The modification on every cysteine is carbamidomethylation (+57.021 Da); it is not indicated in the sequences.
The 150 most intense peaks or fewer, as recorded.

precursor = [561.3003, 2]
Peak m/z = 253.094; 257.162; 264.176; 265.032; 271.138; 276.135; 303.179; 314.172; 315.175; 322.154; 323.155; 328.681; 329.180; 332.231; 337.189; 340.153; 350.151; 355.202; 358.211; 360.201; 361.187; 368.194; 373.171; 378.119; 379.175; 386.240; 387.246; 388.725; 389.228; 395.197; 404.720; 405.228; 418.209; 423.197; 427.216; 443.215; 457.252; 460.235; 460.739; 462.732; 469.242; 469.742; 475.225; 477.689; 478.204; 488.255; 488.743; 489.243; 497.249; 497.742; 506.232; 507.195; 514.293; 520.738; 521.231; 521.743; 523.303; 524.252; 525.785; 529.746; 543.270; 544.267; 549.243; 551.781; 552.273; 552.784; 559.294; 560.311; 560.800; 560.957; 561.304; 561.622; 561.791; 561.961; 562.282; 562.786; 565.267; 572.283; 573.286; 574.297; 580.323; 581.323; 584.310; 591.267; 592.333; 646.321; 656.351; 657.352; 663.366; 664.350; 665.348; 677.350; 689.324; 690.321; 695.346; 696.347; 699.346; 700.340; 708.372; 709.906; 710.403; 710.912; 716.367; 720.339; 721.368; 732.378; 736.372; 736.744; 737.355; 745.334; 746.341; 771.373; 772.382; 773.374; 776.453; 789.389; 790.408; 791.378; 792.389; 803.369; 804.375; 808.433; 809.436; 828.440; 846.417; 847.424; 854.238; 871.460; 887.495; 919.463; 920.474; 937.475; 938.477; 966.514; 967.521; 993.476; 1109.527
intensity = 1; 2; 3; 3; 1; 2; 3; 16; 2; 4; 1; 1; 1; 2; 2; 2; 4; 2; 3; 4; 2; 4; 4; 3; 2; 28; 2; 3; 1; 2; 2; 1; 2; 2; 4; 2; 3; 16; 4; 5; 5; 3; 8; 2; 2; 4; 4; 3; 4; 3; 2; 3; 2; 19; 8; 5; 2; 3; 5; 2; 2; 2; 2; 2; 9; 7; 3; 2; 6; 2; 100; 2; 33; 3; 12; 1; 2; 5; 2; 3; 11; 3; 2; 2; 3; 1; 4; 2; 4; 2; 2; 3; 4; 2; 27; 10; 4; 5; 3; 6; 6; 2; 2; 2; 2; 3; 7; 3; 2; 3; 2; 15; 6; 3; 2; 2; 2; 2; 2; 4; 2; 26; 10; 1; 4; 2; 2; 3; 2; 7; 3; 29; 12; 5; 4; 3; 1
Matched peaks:
* 386.240 = y4
* 523.303 = y5 +H
* 580.323 = y6 +G
* 695.346 = y7 +D
* 808.433 = y8 +I
* 404.720 = y8²⁺
* 937.475 = y9 +E
* 469.242 = y9²⁺
* 525.785 = y10²⁺ +L
* 314.172 = b3 +ALE
* 736.372 = b7
* 488.255 = b10²⁺ +PAA
* 919.463 = y9-H2O
* 460.235 = y9-H2O²⁺
* 708.372 = a7
* 552.784 = parent-NH3²⁺
* 561.304 = parent²⁺
* 423.197 = internal IDGH
* 315.175 = b3 isotope
* 387.246 = y4 isotope
* 460.739 = y9-H2O²⁺ isotope
* 469.742 = y9²⁺ isotope
* 581.323 = y6 isotope
* 696.347 = y7 isotope
* 809.436 = y8 isotope
* 920.474 = y9-H2O isotope
* 938.477 = y9 isotope
Peptide: ALEIDGHPAAK - 0.99
Modified residues: none
Elemental formula: C49H80N14O16
Precursor mass error: -1.4 ppm
Intensity explained: 48%
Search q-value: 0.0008
Source protein: FIST domain protein (MXAN_0734, Q1DEC3)
Location: 223-233
Neutral mass: 1120.586 Da
Stretches of unproven order: P8-A10

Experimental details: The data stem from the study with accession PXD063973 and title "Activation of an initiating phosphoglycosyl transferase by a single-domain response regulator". The sample derives from Myxococcus xanthus DK 1622. Cells grown exponentially in 1% CTT broth; whole-cell SLS lysis, trypsin digest and DIA, or biotin labelling, streptavidin pull-down and on-bead digest with DDA; nanoLC C18, Orbitrap Exploris 480, HCD. Conditions of this sample: strain: DK1622 background; material: cells. The protease here was trypsin. MS/MS on Orbitrap Exploris 480, fragmentation by HCD.